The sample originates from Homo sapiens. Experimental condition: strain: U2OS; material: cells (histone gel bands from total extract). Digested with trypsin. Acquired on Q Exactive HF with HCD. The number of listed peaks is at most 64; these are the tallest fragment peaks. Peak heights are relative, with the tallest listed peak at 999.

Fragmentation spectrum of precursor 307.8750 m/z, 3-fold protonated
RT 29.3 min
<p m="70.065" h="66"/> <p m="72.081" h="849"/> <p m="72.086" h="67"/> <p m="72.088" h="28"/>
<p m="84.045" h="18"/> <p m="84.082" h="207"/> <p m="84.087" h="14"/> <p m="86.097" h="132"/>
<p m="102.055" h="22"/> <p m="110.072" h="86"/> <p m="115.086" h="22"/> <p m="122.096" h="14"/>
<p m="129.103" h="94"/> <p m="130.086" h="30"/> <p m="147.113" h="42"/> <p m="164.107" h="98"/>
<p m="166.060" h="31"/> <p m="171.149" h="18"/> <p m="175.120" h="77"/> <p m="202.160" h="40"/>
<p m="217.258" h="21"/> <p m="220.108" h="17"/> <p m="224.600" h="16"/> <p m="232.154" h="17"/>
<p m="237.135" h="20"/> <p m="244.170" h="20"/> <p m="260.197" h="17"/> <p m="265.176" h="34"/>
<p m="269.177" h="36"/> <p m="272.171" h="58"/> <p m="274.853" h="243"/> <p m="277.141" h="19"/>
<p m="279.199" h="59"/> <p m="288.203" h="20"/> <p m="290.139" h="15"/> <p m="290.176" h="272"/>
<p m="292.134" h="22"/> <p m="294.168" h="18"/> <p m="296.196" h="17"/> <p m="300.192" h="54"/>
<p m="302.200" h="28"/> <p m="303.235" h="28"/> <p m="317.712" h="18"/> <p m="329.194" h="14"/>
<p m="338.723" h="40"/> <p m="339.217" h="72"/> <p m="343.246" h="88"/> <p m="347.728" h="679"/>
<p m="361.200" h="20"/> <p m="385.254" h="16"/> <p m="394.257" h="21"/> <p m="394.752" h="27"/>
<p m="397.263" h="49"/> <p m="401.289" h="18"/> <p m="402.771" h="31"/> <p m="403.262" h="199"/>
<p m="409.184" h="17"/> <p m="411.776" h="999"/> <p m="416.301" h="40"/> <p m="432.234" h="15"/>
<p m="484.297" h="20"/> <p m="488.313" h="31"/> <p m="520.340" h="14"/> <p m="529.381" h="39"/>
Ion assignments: y1 147.113 | y3 416.301 | y4 529.381 | y5^2 343.246 | y6^2 411.776 | y6^3 274.853 | b2 237.135 | y1-18 129.103 | y1-17 130.086 | y6-17^2 403.262 | b4-18 488.313 | p-17^3 302.200 | internal-HR 294.168 | internal-HRLL 520.340 | imm. V 72.081 | imm. K-17 84.082 | imm. L/I 86.097 | imm. H 110.072
Proposed sequence: VHRLLRK (prob. 95%)
Modified residues: none
Chemical formula: C41H76N16O8
Intensity explained: 58%
Backbone bonds with an ion: 5 of 6
Order taken from the database: L5-R6